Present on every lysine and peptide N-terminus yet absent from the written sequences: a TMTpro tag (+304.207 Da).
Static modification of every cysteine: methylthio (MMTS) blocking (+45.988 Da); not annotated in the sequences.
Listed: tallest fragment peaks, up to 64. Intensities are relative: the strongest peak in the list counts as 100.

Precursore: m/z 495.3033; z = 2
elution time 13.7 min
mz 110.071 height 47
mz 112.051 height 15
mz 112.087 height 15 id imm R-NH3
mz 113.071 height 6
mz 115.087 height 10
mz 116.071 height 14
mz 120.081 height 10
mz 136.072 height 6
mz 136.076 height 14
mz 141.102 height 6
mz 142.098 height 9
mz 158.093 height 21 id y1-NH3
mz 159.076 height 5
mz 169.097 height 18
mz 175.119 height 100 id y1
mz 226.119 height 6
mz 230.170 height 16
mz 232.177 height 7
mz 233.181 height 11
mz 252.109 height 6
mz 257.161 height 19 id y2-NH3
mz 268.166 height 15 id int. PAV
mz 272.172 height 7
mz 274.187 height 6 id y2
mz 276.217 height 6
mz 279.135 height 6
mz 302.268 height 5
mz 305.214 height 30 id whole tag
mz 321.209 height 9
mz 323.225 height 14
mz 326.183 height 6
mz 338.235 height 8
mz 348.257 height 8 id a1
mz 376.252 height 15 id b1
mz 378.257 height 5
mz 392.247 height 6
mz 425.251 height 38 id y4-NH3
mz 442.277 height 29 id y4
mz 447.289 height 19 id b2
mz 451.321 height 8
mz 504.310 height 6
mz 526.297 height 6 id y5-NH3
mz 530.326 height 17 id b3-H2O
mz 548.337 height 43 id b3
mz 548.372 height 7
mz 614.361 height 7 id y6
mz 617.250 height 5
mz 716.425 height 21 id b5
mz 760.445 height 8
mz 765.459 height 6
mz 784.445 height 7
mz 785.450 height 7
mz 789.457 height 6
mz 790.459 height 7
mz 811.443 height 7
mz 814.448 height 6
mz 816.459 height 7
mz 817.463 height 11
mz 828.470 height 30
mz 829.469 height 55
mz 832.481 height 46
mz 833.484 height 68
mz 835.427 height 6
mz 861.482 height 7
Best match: AATPAVR (prob. 95%)
Formula: C37[13C]7H77N11[15N]2O12 | Error: -7.0 ppm | Intensity explained: 41% | Measured neutral mass: 988.592 Da | Peptide ends: one end was not made by the enzyme | Order not fixed by the main ion series: P4-A5

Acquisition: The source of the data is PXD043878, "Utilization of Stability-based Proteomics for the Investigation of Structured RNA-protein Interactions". In terms of species, the sample is from Homo sapiens. LNCaP nuclear lysates treated with RNA ligands; SPROX, TPP or triple helix pulldown; iFASP digestion, TMT 16-plex labelling, offline C18 cleanup; LC-MS/MS on Orbitrap Exploris 480. Recorded for this sample: strain: LNCaP; material: nuclear lysate. The proteins underwent trypsin digestion. Fragmentation was carried out by HCD, with Orbitrap Exploris 480 as the instrument.